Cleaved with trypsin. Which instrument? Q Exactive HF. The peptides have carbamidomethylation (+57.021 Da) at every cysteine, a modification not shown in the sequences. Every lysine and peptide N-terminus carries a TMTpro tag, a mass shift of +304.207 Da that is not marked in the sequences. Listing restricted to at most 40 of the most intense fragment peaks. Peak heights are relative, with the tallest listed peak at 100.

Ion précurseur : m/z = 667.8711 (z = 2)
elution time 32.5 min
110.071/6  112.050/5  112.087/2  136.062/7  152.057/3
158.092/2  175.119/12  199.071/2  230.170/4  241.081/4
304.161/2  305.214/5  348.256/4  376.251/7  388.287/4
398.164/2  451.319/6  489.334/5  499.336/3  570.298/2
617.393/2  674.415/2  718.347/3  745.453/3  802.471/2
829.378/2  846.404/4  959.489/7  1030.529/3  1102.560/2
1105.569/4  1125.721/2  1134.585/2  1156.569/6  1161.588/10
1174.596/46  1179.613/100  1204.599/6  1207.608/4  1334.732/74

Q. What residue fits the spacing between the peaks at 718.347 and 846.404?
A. The match is glutamine (Q): gap 128.057, residue mass 128.059.

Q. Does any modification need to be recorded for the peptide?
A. None to report.

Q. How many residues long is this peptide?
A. 10 amino acid residues.

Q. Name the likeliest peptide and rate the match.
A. AIQGAGTQER (prob. 0.99)

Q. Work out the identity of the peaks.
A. 1334.732 = prec, 175.119 = y1, 376.251 = b1, 959.489 = y9, 305.214 = cleaved tag, 489.334 = b2, 846.404 = y8, 348.256 = a1, 718.347 = y7, 745.453 = b5, 617.393 = b3, 829.378 = y8-NH3, 158.092 = y1-NH3, 802.471 = b6, 112.087 = immonium R-NH3, 674.415 = b4, 304.161 = y2